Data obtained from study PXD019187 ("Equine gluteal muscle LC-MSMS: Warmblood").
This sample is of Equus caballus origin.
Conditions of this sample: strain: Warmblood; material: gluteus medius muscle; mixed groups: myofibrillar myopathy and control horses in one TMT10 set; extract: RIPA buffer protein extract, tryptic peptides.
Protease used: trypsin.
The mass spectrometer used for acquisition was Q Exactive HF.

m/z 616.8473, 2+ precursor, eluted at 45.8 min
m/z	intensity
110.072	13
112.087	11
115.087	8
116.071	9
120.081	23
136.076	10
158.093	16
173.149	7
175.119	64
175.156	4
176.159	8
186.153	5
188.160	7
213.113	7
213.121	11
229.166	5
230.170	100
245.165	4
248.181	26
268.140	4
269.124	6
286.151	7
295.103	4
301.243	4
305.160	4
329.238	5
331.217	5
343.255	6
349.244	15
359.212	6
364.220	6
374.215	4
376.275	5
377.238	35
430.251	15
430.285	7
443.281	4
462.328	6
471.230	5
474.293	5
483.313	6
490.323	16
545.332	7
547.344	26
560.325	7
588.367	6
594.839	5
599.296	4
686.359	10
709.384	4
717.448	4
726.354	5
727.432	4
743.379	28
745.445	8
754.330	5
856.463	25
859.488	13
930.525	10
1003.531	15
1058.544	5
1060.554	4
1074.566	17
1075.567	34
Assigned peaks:
* 112.087 = imm(R-NH3)
* 120.081 = imm(F)
* 158.093 = y1-NH3
* 175.119 = y1
* 230.170 = intact tag
* 286.151 = y2-NH3
* 349.244 = a1
* 374.215 = y3
* 377.238 = b1
* 462.328 = a2
* 471.230 = y4-NH3
* 490.323 = b2
* 547.344 = b3
* 686.359 = y6
* 717.448 = a5
* 726.354 = y7-NH3
* 727.432 = b5-H2O
* 743.379 = y7
* 745.445 = b5
* 856.463 = y8
* 859.488 = b6
* 930.525 = b7
Possible peptides:
- (+229.16)-FLGPTNAQR, probability 99%
Modifications: a TMT 6/10/11-plex tag on the N-terminus
Monoisotopic mass: 1231.6876 Da
Error: -6.1 ppm
Matched intensity: 57%
Bond coverage: 7 of 8
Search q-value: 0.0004
Precursor neutral mass: 1231.680 Da
Residues whose order the peaks leave open: P4-T5